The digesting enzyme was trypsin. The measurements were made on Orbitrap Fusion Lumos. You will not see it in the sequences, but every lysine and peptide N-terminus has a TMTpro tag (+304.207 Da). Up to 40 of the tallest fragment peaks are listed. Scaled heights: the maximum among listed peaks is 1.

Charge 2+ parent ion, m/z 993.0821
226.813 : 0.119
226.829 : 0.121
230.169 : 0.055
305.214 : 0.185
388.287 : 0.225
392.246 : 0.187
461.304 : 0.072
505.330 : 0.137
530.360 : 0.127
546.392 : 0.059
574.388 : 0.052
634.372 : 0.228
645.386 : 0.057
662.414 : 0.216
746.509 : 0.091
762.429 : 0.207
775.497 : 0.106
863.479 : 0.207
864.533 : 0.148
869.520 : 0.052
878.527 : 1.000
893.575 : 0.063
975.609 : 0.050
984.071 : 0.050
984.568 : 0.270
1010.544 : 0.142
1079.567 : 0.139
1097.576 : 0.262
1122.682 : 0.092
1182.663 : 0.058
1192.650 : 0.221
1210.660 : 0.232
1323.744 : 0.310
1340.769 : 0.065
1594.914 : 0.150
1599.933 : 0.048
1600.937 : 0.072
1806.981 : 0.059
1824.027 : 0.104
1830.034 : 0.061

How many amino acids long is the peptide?
It has 12 residues.

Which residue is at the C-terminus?
N = asparagine.

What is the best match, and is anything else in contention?
SIEQTFSIIKPN
Est. probability: 99%
Could also be: -

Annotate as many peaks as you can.
ion	m/z
y_3	662.414
y_4	775.497
y_6	975.609
y_7	1122.682
b_1	392.246
b_2	505.330
b_3	634.372
b_4	762.429
b_5	863.479
b_6	1010.544
b_7	1097.576
b_8	1210.660
b_9	1323.744
b_10++	878.527
y_3-NH3	645.386
b_7-H2O	1079.567
b_8-H2O	1192.650
b_10-H2O++	869.520
a_8	1182.663
p-H2O++	984.071
p-NH3++	984.568
internal KP	530.360
internal IK	546.392
internal SIIK	746.509
tag ion	305.214

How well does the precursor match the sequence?
Calculated m/z 993.0818 implies an error of +0.3 ppm.

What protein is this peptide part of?
Nucleoside diphosphate kinase (ndk, Q6MGU4), residues 2 to 13.

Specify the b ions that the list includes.
b1, b2, b3, b4, b5, b6, b7, b8, b9 and b10.